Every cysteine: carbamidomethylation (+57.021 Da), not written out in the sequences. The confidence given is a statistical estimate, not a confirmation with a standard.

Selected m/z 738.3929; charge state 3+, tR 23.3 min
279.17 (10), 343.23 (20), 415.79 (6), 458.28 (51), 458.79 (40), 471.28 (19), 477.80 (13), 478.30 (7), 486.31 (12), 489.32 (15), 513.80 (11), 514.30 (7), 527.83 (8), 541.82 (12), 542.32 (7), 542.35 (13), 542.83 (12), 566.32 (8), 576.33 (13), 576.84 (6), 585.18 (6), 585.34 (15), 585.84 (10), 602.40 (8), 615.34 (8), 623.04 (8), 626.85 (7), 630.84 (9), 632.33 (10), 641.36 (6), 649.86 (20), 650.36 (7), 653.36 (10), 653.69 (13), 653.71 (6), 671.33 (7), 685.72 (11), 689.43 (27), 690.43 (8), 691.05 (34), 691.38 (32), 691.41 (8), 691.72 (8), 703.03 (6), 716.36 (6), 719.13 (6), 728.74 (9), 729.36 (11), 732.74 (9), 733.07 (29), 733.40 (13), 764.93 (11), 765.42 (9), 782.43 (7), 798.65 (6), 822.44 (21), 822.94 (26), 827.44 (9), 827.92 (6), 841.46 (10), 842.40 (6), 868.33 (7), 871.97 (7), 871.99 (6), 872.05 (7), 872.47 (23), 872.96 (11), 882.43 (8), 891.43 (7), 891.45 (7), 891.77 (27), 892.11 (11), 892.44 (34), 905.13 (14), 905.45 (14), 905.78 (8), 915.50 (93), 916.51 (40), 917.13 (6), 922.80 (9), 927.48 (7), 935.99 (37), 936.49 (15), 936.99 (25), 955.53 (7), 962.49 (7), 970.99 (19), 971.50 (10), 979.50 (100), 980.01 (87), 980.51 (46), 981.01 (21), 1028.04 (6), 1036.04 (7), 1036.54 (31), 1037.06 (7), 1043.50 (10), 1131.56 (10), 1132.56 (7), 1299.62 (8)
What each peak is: 489.32 -> y3, 602.40 -> y4, 689.43 -> y5, 915.50 -> y7, 1131.56 -> y9, 566.32 -> y9(2+), 764.93 -> y12(2+), 822.44 -> y13(2+), 871.97 -> y14(2+), 935.99 -> y15(2+), 979.50 -> y16(2+), 653.69 -> y16(3+), 1036.54 -> y17(2+), 691.05 -> y17(3+), 343.23 -> b4, 471.28 -> b5, 841.46 -> b8, 477.80 -> b9(2+), 541.82 -> b10(2+), 649.86 -> b12(2+), 671.33 -> y5-H2O, 458.28 -> y11(3+) or y7(2+), 585.34 -> b11(2+) or y4-NH3, 732.74 -> precursor-H2O(3+), 690.43 -> y5 iso1, 842.40 -> b8 iso1, 916.51 -> y7 iso1, 1132.56 -> y9 iso1
Best match: AAISQVDRLQSEPESIRKW
Conf.: 0.99
Modified residues: none
Calculated monoisotopic mass: 2212.1600 Da
Precursor mass error: -1.4 ppm
Share of listed intensity explained: 41%
Cleavages seen: 13 of 18
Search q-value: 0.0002
Protein: Clathrin light chain A (CLTA, P09496)
Position in protein: 95-113
Species: Homo sapiens
Order not fixed by the main ion series: S11-E12, P13-E14, R17-W19

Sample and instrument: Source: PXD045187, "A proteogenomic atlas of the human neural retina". This one is from Homo sapiens. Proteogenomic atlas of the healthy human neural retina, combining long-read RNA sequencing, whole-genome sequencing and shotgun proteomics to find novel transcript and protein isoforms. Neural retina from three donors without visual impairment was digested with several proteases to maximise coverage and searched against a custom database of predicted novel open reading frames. The digesting enzyme was chymotrypsin. Measured on timsTOF Pro 2. Expect fragment mass errors of up to 0.5 m/z.